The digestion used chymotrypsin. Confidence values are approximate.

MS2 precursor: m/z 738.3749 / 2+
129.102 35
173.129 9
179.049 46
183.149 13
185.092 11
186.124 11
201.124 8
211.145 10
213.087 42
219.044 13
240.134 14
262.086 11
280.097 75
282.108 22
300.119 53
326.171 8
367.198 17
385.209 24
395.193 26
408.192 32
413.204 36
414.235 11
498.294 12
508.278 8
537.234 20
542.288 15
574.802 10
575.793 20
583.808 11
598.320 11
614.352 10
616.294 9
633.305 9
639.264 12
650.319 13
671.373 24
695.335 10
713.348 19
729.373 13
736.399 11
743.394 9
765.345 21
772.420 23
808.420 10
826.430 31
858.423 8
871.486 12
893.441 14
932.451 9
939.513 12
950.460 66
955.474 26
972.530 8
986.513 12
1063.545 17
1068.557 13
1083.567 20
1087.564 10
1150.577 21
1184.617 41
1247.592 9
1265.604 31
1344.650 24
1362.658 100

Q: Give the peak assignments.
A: 173.129 int. SI-CO, 179.049 y1, 183.149 a2, 185.092 int. PD-CO, 186.124 int. GK, 201.124 int. SI, 211.145 b2, 213.087 int. PD, 262.086 y2-H2O, 280.097 y2, 282.108 int. PDS-H2O, 300.119 int. PDS, 326.171 b3, 385.209 a4, 395.193 b4-H2O, 408.192 y3, 413.204 b4, 414.235 int. IGKD, 508.278 b5-H2O, 537.234 y4, 575.793 y10++, 598.320 int. PDSIGK, 633.305 y11++, 650.319 y5, 729.373 precursor-H2O++, 765.345 y6, 808.420 b8-H2O, 826.430 b8, 893.441 y7, 932.451 y8-H2O, 939.513 b9, 950.460 y8, 1063.545 y9, 1068.557 b10, 1150.577 y10, 1247.592 y11-H2O, 1265.604 y11, 1344.650 y12-H2O, 1362.658 y12

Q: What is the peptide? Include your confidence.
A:
  IPDSIGKDIEKTC(cam) [99%]

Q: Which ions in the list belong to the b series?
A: b2, b3, b4, b8, b9 and b10.

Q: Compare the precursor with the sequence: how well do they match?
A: The error is +1.0 ppm relative to the theoretical m/z of 738.3741.

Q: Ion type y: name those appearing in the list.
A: y1, y2, y3, y4, y5, y6, y7, y8, y9, y10, y11 and y12.

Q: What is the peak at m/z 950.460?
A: m/z 950.460 = y8; the last 8 residues (GKDIEKTC), charge 1+.